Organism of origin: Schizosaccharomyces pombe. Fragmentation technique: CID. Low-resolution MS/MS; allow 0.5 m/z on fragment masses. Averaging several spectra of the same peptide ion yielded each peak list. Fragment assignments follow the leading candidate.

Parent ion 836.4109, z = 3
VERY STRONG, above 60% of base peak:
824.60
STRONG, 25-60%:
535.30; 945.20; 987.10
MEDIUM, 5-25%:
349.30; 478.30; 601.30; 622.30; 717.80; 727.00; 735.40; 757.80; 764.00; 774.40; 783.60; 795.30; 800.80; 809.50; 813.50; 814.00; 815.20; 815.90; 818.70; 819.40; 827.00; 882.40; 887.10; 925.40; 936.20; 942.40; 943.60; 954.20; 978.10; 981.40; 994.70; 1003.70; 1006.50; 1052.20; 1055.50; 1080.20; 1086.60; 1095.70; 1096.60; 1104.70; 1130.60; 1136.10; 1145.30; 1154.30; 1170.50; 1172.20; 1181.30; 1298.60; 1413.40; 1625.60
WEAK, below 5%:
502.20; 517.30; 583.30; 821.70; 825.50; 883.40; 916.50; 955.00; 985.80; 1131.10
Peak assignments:
  349.30 y3+
  478.30 y4+
  502.20 b5+
  517.30 y5-H2O+
  535.30 y5+
  583.30 b6-H2O+
  601.30 b6+
  622.30 y6+
  717.80 y14-H2O++
  727.00 y14++
  735.40 y7+
  764.00 b16++
  774.40 y15-H2O++
  783.60 y15++
  813.50 b17++
  882.40 y8+
  883.40 y8+ isotope
  887.10 b18++
  916.50 y18-H2O++
  942.40 b10+
  943.60 b19++
  945.20 y19-H2O++
  954.20 y19++
  978.10 b20-H2O++
  981.40 y9+
  987.10 b20++
  994.70 y20-H2O++
  1003.70 y20++
  1006.50 b21-H2O++
  1052.20 y21-H2O++
  1055.50 b11+
  1080.20 b22++
  1095.70 y22-H2O++
  1104.70 y22++
  1130.60 b23++
  1145.30 y23-H2O++
  1154.30 y23++
  1170.50 b12+
  1172.20 b24-H2O++
  1181.30 b24++
  1298.60 b14+
Suggested sequence: AEVSDVGNAVLDGADLVM(ox)LSGETTK
Chance of being right: 99%
Next best: nothing close
Intensity explained: 67%
Species: Schizosaccharomyces pombe
Stretches of unproven order: A1-E2, S4-D5, G7-V10, G13-A14, D15-L16